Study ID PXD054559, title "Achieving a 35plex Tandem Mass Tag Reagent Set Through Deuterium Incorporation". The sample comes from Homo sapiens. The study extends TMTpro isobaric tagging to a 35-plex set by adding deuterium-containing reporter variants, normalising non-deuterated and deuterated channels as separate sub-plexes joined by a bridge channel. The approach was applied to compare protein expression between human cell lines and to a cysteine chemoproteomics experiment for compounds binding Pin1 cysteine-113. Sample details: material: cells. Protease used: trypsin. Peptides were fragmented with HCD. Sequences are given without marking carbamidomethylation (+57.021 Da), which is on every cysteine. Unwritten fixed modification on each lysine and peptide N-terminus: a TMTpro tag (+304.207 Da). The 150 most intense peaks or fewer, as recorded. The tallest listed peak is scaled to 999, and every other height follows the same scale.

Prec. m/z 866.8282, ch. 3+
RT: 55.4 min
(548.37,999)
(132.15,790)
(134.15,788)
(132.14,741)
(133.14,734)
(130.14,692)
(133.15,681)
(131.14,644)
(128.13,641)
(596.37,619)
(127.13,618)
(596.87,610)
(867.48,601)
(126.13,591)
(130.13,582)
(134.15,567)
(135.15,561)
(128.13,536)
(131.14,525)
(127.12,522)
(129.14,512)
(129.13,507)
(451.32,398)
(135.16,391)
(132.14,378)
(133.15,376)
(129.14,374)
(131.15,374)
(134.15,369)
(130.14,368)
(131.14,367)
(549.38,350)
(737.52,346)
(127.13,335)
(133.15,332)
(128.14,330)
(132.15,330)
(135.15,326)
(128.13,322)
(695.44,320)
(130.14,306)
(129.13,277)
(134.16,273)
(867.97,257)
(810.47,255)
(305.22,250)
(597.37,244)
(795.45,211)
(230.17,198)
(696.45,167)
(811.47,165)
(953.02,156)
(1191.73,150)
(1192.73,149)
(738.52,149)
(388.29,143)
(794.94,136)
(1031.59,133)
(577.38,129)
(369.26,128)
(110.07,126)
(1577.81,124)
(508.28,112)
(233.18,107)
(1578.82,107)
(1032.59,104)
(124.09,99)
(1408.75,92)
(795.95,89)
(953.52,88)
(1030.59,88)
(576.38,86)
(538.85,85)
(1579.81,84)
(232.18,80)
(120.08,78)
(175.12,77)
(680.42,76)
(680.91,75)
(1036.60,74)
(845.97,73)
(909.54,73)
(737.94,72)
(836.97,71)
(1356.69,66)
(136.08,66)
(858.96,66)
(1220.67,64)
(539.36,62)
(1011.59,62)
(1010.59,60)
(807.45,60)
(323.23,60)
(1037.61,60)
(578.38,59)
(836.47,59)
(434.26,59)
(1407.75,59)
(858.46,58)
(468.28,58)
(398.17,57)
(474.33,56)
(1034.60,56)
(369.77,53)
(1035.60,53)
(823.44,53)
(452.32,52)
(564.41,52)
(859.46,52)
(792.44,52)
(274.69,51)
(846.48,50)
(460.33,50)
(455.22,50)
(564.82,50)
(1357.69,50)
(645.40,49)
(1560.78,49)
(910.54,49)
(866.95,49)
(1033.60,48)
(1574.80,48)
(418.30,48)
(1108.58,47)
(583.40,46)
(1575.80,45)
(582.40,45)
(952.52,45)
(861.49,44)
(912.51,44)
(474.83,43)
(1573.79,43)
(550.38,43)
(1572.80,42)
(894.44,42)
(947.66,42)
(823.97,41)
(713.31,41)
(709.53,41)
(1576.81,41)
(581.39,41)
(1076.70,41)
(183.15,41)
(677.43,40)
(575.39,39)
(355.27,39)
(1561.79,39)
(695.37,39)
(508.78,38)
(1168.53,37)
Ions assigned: 451.32 y1 +K, 548.37 y2 +P, 274.69 y2++, 695.44 y3 +F, 810.47 y4 +D, 909.54 y5 +V, 1010.59 y6 +T, 1407.75 y10, 737.52 b1 +K, 369.26 b1++, 947.66 b3 +PI, 474.33 b3++, 1076.70 b4 +E, 538.85 b4++, 1191.73 b5 +D, 596.37 b5++, 680.42 b7++ +PA, 794.94 b9++ +ND, 952.52 b12++ +TVD, 677.43 y3-H2O, 1108.58 y7-NH3, 695.37 y10-H2O++, 836.47 b10-H2O++, 709.53 a1, 398.17 DPAN internal, 455.22 PIED internal, 120.08 imm(F), 305.22 tag ion, 126.13 reporter, 127.12 reporter, 127.13 reporter, 127.13 reporter, 128.13 reporter, 128.13 reporter, 128.13 reporter, 128.14 reporter, 129.13 reporter, 129.13 reporter, 129.14 reporter, 129.14 reporter, 130.13 reporter, 130.14 reporter, 130.14 reporter, 130.14 reporter, 131.14 reporter, 131.14 reporter, 131.14 reporter, 131.15 reporter, 132.14 reporter, 132.14 reporter, 132.15 reporter, 132.15 reporter, 133.14 reporter, 133.15 reporter, 133.15 reporter, 133.15 reporter, 134.15 reporter, 134.15 reporter, 134.15 reporter, 134.16 reporter, 135.15 reporter, 135.15 reporter, 135.16 reporter, 369.77 b1++ isotope, 452.32 y1 isotope, 474.83 b3++ isotope, 539.36 b4++ isotope, 549.38 y2 isotope, 550.38 y2 2nd isotope, 596.87 b5++ isotope, 597.37 b5++ 2nd isotope, 680.91 b7++ isotope, 696.45 y3 isotope, 738.52 b1 isotope, 795.45 b9++ isotope, 795.95 b9++ 2nd isotope, 811.47 y4 isotope, 836.97 b10-H2O++ isotope, 910.54 y5 isotope, 1011.59 y6 isotope, 1192.73 b5 isotope, 1408.75 y10 isotope
Peptide call: KPIEDPANDTVDFPK (99%)
Modified residues: only the fixed ones
Calculated monoisotopic mass: 2597.4523 Da
Matched intensity: 82%
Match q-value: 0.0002
Protein's organism: Homo sapiens
Precursor neutral mass: 2597.463 Da